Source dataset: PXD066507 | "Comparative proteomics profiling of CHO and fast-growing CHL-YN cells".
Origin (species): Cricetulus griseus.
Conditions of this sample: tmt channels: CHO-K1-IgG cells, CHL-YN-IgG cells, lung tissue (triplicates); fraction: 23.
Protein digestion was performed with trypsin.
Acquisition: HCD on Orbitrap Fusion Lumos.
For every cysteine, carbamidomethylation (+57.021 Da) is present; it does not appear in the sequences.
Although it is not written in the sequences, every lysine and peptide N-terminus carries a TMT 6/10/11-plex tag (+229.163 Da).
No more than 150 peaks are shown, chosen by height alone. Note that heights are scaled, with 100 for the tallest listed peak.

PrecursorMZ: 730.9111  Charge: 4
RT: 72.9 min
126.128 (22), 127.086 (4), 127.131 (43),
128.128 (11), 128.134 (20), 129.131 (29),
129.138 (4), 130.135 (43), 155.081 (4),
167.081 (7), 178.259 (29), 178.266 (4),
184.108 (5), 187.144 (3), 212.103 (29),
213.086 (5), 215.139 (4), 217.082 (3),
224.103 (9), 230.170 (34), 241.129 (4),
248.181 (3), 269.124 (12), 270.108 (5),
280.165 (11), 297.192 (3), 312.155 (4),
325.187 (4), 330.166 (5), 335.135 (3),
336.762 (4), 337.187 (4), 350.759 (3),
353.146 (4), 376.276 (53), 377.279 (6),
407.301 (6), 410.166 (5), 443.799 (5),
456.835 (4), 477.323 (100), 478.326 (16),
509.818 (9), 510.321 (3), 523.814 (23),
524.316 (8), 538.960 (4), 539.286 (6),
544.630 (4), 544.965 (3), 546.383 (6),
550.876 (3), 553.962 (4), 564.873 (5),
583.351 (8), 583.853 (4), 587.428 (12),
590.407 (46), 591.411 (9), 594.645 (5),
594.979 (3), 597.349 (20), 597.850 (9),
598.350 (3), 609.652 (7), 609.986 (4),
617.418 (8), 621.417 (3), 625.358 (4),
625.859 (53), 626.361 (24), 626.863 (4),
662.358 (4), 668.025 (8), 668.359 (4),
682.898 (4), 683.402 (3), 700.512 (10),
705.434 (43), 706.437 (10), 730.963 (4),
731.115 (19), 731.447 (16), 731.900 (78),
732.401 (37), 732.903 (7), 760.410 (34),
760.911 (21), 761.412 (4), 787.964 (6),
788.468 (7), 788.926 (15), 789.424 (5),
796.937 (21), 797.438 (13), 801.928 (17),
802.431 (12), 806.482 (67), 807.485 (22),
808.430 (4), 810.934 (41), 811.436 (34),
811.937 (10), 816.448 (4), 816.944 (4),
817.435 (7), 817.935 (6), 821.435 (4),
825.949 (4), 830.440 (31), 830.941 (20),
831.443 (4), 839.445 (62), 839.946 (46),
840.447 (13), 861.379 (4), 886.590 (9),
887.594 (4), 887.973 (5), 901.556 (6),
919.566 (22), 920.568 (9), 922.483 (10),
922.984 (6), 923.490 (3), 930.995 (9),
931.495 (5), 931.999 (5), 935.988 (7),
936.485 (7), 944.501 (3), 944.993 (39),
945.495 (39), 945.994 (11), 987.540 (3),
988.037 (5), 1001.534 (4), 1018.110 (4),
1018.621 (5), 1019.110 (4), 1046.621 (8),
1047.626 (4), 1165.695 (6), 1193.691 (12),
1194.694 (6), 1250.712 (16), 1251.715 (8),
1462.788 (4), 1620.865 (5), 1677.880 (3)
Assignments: 376.276 = y1 +K; 477.323 = y2 +T; 590.407 = y3 +I; 705.434 = y4 +D; 806.482 = y5 +T; 919.566 = y6 +L; 587.428 = b1 +K; 700.512 = b2 +I; 350.759 = b2 2+; 886.590 = b3 +W; 443.799 = b3 2+; 1046.621 = b4 +C; 523.814 = b4 2+; 1193.691 = b5 +F; 597.349 = b5 2+; 1250.712 = b6 +G; 625.859 = b6 2+; 1462.788 = b8 +PD; 760.410 = b9 2+ +G; 1620.865 = b10 +T; 810.934 = b10 2+; 1677.880 = b11 +G; 839.445 = b11 2+; 887.973 = b12 2+ +P; 944.993 = b13 2+ +N; 1001.534 = b14 2+ +I; 788.468 = y5-H2O; 901.556 = y6-H2O; 801.928 = b10-H2O 2+; 830.440 = b11-H2O 2+; 935.988 = b13-H2O 2+; 1018.621 = a4; 1165.695 = a5; 127.086 = internal-GP-CO; 155.081 = internal-GP; 184.108 = internal-PN-CO; 187.144 = internal-LT-CO; 212.103 = internal-PN; 213.086 = internal-PD; 215.139 = internal-LT; 217.082 = internal-TD; 269.124 = internal-GPN; 270.108 = internal-GPD; 312.155 = internal-LTD-H2O; 325.187 = internal-PNI; 330.166 = internal-LTD; 230.170 = intact tag; 126.128 = reporter ion; 127.131 = reporter ion; 128.128 = reporter ion; 128.134 = reporter ion; 129.131 = reporter ion; 129.138 = reporter ion; 130.135 = reporter ion; 377.279 = y1 M+1; 478.326 = y2 M+1; 524.316 = b4 2+ M+1; 591.411 = y3 M+1; 597.850 = b5 2+ M+1; 598.350 = b5 2+ M+2; 626.361 = b6 2+ M+1; 626.863 = b6 2+ M+2; 706.437 = y4 M+1; 760.911 = b9 2+ M+1; 761.412 = b9 2+ M+2; 802.431 = b10-H2O 2+ M+1; 807.485 = y5 M+1; 811.436 = b10 2+ M+1; 811.937 = b10 2+ M+2; 830.941 = b11-H2O 2+ M+1; 831.443 = b11-H2O 2+ M+2; 839.946 = b11 2+ M+1; 840.447 = b11 2+ M+2; 887.594 = b3 M+1; 920.568 = y6 M+1; 936.485 = b13-H2O 2+ M+1; 945.495 = b13 2+ M+1; 945.994 = b13 2+ M+2; 1047.626 = b4 M+1; 1194.694 = b5 M+1; 1251.715 = b6 M+1
Best candidate: KIWCFGPDGTGPNILTDITK
Match confidence: 99%
Chemical formula: C125[13C]12H217N28[15N]3O36S | Calculated mass: 2919.6137 Da | Error: +0.6 ppm | Explained intensity: 73% | Bond coverage: 18 of 19 | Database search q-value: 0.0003 | Order taken from the database: P7-D8